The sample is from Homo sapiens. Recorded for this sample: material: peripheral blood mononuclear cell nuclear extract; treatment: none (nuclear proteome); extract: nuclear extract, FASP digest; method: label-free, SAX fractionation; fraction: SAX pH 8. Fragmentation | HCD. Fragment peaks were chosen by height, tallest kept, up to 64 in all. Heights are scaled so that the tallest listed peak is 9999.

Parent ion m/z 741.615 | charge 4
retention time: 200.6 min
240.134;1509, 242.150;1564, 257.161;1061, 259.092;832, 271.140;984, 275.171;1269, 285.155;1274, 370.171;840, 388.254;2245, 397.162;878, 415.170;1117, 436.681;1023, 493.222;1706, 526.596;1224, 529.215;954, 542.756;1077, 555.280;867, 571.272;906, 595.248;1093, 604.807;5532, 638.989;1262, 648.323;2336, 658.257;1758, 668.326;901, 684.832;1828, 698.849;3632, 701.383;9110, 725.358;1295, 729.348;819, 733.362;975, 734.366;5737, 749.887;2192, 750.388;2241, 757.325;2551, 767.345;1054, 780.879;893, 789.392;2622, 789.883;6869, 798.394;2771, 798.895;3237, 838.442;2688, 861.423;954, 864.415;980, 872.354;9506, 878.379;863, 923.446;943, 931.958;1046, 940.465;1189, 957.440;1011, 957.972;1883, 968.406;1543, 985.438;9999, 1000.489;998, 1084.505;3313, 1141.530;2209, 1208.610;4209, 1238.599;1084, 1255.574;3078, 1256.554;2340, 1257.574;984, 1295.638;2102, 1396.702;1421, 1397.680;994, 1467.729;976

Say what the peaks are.
y2 +QK 275.171; y3 +L 388.254; y6 +PTD 701.383; y7 +H 838.442; y10 +PC[+57.0215]L 1208.610; y10++ 604.807; y11 +S 1295.638; y11++ 648.323; y12++ +T 698.849; y13 +A 1467.729; y13++ 734.366; y14++ +Q 798.394; y17++ +GNI 940.465; b3 +NYH 415.170; b4 +N 529.215; b5 +E 658.257; b6 +V 757.325; b7 +D 872.354; b7++ 436.681; b8 +I 985.438; b8++ 493.222; b9 +V 1084.505; b9++ 542.756; b10 +G 1141.530; b10++ 571.272; b11 +N 1255.574; b12++ +I 684.832; y2-H2O 257.161; y13-H2O++ 725.358; y14-H2O++ 789.392; y14-NH3++ 789.883; y17-NH3++ 931.958; b3-H2O 397.162; b8-NH3 968.406; a8 957.440; internal IQ 242.150; internal VGN 271.140; internal GNI 285.155; internal PTDLQ 555.280; y14++ iso1 798.895

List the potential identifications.
NYHNEVDIVGNIQATSPC[+57.0215]LHPTDLQK
Assignment confidence: near certain
Other possibilities: none

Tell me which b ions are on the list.
b3, b4, b5, b6, b7, b8, b9, b10, b11 and b12.

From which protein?
N-acylneuraminate cytidylyltransferase (CMAS, Q8NFW8), residues 131 to 156.

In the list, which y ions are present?
y2, y3, y6, y7, y10, y11, y12, y13, y14 and y17.